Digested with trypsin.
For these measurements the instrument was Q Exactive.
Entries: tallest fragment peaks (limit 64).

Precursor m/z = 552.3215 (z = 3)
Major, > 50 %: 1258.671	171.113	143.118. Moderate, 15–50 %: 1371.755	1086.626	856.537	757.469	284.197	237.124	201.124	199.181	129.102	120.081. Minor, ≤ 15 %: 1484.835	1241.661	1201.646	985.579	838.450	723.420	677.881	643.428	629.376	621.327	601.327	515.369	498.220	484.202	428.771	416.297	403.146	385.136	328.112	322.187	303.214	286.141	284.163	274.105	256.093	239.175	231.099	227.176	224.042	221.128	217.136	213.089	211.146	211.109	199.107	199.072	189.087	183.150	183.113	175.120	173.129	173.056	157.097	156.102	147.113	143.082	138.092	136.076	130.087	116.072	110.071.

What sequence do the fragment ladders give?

Precursor m/z = 552.3215, charge = 3+, neutral mass = 1653.943 Da.

Starting from water plus a proton (19.018), the y series reads from the C-terminus:
y1 147.113: +128.095 = K
y2 303.214: +156.101 = R
y3 416.297: +113.083 = L/I
y4 515.369: +99.072 = V
y5 643.428: +128.059 = Q
y6 757.469: +114.041 = N
y7 856.537: +99.068 = V
y8 985.579: +129.042 = E
y9 1086.626: +101.047 = T
y10 1201.646: +115.020 = D
y11 1258.671: +57.025 = G
y12 1371.755: +113.084 = L/I
y13 1484.835: +113.080 = L/I
Between the last y ion and the whole peptide (MH+): 170.11 = tentatively A + V, or G + L/I, order unknown

b ladder as read from the N-terminus, with a proton (1.007) as the base:
b2 171.113: +170.106 = tentatively A + V, or G + L/I, order unknown
b3 284.197: +113.084 = L/I

The steps fix [170.106 Da]LLGDTEVNQVLRK, where a mass stands for residues that they leave open. L is written for L/I.

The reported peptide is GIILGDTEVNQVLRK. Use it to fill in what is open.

GI accounts for the 170.106 gap (calc. 170.106).
The peptide's calculated mass is 1653.941 Da.

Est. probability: 99%
Fragment matches: 143.118 a2; 1258.671 y11; 171.113 b2; 757.469 y6; 129.102 y1-H2O; 284.197 b3; 199.181 internal-II-CO; 1371.755 y12; 856.537 y7; 1086.626 y9; 303.214 y2; 416.297 y3; 147.113 y1; 643.428 y5; 227.176 internal-II; 985.579 y8; 231.099 internal-TE; 403.146 internal-GDTE; 1484.835 y13; 274.105 internal-GDT; 130.087 y1-NH3; 256.093 internal-GDT-H2O; 515.369 y4; 286.141 internal-LGD; 173.056 internal-GD; 621.327 y11-NH3²⁺; 213.089 internal-TE-H2O; 1201.646 y10; 1241.661 y11-NH3; 428.771 y7²⁺; 601.327 y10²⁺